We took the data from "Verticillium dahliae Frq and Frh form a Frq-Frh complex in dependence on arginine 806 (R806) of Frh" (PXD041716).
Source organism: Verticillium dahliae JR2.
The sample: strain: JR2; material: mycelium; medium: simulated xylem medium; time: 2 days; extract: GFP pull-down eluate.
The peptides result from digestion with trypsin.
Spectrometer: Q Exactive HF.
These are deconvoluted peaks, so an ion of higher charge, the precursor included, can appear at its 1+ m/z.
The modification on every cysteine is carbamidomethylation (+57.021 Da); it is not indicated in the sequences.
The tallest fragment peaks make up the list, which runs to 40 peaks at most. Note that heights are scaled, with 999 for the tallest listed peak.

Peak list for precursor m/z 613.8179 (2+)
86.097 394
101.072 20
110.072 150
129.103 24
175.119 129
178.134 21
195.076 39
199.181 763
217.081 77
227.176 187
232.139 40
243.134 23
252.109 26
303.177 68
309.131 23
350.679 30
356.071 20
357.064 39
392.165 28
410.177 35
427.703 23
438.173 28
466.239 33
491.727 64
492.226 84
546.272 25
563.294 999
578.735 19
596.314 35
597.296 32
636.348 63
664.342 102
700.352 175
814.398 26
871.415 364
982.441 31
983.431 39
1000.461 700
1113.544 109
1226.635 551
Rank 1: LIEGNHPYAGR - 99%
Modified residues: none; Monoisotopic mass: 1225.6204 Da; Mass error: +0.7 ppm; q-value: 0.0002; Protein: Large ribosomal subunit protein eL14 domain-containing protein (BJF96_g8771, A0A2J8E1S0); Location: 21-31; Species: Verticillium dahliae; Neutral mass: 1225.621 Da; Termini: one end was not made by the enzyme
Fragment matches:
  86.097 immonium L/I
  110.072 immonium H
  175.119 y1
  199.181 a2
  227.176 b2
  232.139 y2
  243.134 internal-IE
  252.109 internal-NH
  303.177 y3
  309.131 internal-GNH
  350.679 y6^2+
  427.703 y8-17^2+
  438.173 internal-EGNH
  466.239 y4
  491.727 y9-18^2+
  492.226 y9-17^2+
  546.272 y5-17
  563.294 y5
  636.348 a6
  664.342 b6
  700.352 y6
  814.398 y7
  871.415 y8
  982.441 y9-18
  983.431 y9-17
  1000.461 y9
  1113.544 y10
  1226.635 parent